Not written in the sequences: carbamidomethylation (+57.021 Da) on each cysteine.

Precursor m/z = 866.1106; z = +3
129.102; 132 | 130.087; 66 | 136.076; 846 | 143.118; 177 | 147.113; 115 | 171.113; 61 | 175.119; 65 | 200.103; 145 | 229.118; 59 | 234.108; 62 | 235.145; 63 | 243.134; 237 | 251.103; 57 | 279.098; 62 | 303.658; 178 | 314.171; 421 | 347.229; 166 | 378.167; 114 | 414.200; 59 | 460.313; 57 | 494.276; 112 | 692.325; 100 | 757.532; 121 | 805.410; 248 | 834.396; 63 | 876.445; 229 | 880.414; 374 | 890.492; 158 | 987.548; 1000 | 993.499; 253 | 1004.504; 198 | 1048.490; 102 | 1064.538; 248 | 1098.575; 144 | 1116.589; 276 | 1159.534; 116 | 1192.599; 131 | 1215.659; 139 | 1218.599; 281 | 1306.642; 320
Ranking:
* GIYKDDIAQVDYVEPSQNTISLK	80%
* GLYKDDIAQVDYVEPSQNTISLK	20%
Observed mass: 2595.310 Da
Fragment matches, taking the likeliest candidate: {"y1-H2O": 129.102, "y1-NH3": 130.087, "Y immonium": 136.076, "a2": 143.118, "y1": 147.113, "b2": 171.113, "internal-AQ": 200.103, "internal-DI": 229.118, "internal-DY-CO": 251.103, "internal-DY": 279.098, "y3": 347.229, "internal-VDY": 378.167, "internal-AQVD": 414.200, "y4": 460.313, "y9 2+": 494.276, "b6": 692.325, "b7": 805.410, "b8": 876.445, "y8": 890.492, "y9": 987.548, "b9": 1004.504, "y10-H2O": 1098.575, "y10": 1116.589, "y11": 1215.659, "b11": 1218.599}

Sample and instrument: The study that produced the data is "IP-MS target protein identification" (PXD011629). Conditions of this sample: material: SDS-PAGE gel band of immunoprecipitate; treatment: immunoprecipitation with monoclonal antibody; extract: antibody pull-down, in-gel digest. The protease used was trypsin. The fragmentation method was HCD.